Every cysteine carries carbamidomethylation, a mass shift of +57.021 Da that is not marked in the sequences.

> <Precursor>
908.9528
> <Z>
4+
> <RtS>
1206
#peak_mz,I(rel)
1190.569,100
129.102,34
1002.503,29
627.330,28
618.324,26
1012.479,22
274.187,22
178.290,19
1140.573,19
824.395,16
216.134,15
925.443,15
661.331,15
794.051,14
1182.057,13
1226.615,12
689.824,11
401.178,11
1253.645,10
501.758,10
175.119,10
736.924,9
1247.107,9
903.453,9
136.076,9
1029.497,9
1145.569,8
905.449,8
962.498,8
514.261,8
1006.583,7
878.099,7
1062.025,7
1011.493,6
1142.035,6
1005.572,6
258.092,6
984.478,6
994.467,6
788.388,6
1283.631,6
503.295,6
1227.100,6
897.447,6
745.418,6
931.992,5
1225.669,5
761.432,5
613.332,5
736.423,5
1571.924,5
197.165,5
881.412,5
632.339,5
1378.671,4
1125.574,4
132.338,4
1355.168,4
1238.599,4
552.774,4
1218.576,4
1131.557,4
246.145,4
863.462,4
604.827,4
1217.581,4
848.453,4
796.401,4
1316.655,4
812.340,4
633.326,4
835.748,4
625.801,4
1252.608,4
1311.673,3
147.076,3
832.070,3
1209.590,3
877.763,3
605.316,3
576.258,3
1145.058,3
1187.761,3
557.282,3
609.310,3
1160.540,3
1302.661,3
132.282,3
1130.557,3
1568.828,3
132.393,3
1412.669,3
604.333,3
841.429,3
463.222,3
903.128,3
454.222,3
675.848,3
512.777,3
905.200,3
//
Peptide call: REDIFYTSKLPCTCHRPELVQPCLEQSLR
Conf.: 99%
Modified residues: only the fixed ones
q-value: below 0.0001
Order taken from the database: R1-D3, C14-R16, P17-V20, Q26-L28
Ion assignments: y1 +R at 175.119; y4 +QSL at 503.295; y5 +E at 632.339; y6 +L at 745.418; y7 +C at 905.449; y8 +P at 1002.503; y8²⁺ at 501.758; y9 +Q at 1130.557; y13 at 1568.828; y16²⁺ +CHR at 1011.493; y17²⁺ +T at 1062.025; y18²⁺ +C at 1142.035; y19²⁺ +P at 1190.569; y19³⁺ at 794.051; y20²⁺ +L at 1247.107; y22³⁺ +SK at 903.453; b3 +RED at 401.178; b4 +I at 514.261; b5 +F at 661.331; b6 +Y at 824.395; b7 +T at 925.443; b7²⁺ at 463.222; b8 +S at 1012.479; b9 +K at 1140.573; b10 +L at 1253.645; b10²⁺ at 627.330; b11²⁺ +P at 675.848; b21³⁺ at 877.763; y8-H2O at 984.478; y19-NH3²⁺ at 1182.057; y20-NH3²⁺ at 1238.599; y21-NH3²⁺ at 1302.661; b7-H2O²⁺ at 454.222; b8-H2O at 994.467; b10-H2O²⁺ at 618.324; a6 at 796.401; a7 at 897.447; internal-SK at 216.134; internal-PC at 258.092; imm. Y at 136.076; b21³⁺ M+1 at 878.099; y9 M+1 at 1131.557

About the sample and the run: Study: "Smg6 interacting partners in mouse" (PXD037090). The sample under study is from Mus musculus. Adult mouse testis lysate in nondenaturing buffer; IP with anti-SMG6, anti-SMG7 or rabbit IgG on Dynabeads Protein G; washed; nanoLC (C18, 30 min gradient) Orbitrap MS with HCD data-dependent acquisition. Sample conditions: material: chromatoid body from testis; genotype: Smg6 germ-cell conditional knockout (Ngn3-Cre); extract: DDX4 immunoprecipitation (chromatoid body isolation). Proteolysis: trypsin. Acquisition: HCD on LTQ Orbitrap Elite.